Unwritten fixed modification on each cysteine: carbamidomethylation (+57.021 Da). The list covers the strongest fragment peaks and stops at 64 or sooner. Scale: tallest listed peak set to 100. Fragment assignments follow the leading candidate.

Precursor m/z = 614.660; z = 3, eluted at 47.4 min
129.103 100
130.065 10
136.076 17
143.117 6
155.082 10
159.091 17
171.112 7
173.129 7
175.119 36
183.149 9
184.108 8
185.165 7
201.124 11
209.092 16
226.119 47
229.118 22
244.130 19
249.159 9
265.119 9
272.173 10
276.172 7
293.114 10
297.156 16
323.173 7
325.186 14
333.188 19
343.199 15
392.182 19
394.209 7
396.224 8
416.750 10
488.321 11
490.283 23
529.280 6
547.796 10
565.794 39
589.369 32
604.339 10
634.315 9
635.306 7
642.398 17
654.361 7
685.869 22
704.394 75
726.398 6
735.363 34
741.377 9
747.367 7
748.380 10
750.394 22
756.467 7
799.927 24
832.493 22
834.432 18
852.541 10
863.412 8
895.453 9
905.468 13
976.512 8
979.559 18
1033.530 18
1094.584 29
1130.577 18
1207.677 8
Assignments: y6 at 704.394; b2-H2O at 226.119; y1 at 175.119; y5 at 589.369; y9 at 1094.584; y13²⁺ at 799.927; y8²⁺ at 490.283; y7 at 832.493; VE internal at 229.118; y11²⁺ at 685.869; y12²⁺ at 750.394; VEY internal at 392.182; b2 at 244.130; b14²⁺ at 834.432; y8 at 979.559; Y immonium at 136.076; b3 at 343.199; b3-H2O at 325.186; y4 at 488.321; SL internal at 201.124; y7²⁺ at 416.750; y9²⁺ at 547.796; EY internal at 293.114; y10²⁺ at 604.339; EY-CO internal at 265.119; y10 at 1207.677; b7 at 863.412; b5 at 635.306; FK internal at 276.172; SL-CO internal at 173.129
Call: DKVEYIDFKDTSLLR (0.99)
Chemical formula: C83H132N20O27 | Share of listed intensity explained: 54% | Cleavages seen: 11 of 14 | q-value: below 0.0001 | Protein: Small ribosomal subunit protein bS18B (rpsR2, Q0RAR6) | Organism: Frankia alni

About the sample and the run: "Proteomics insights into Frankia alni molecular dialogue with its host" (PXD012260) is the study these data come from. The sample analysed here came from Frankia alni ACN14a. Experimental condition: strain: ACN14a. enzyme=trypsin. Instrument: Q Exactive.